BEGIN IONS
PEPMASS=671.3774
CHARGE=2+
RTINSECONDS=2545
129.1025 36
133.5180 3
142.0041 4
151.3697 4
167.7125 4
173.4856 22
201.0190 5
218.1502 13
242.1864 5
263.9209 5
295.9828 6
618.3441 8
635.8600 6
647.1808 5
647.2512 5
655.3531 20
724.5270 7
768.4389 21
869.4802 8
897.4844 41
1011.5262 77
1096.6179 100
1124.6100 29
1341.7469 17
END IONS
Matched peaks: 218.15 = y2 | 655.35 = b5 | 768.44 = b6 | 897.48 = b7 | 1011.53 = b8 | 1124.61 = b9 | 618.34 = b10-NH3²⁺ | 869.48 = a7 | 1096.62 = a9 | 1341.75 = precursor | 242.19 = internal LK
Top candidate: RLQQEIENLKA [99%]
Chemical formula: C57H100N18O19
Intensity explained: 75%
Bonds covered: 5 of 10
Measured neutral mass: 1340.740 Da
Residues whose order the peaks leave open: R1-E5, K10-A11

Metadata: Organism(s): Homo sapiens. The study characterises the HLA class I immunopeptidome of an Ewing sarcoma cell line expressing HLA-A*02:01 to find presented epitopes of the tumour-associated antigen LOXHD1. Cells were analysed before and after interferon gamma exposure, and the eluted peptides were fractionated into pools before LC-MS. The samples were not digested with a protease. MS/MS acquired on Orbitrap Fusion.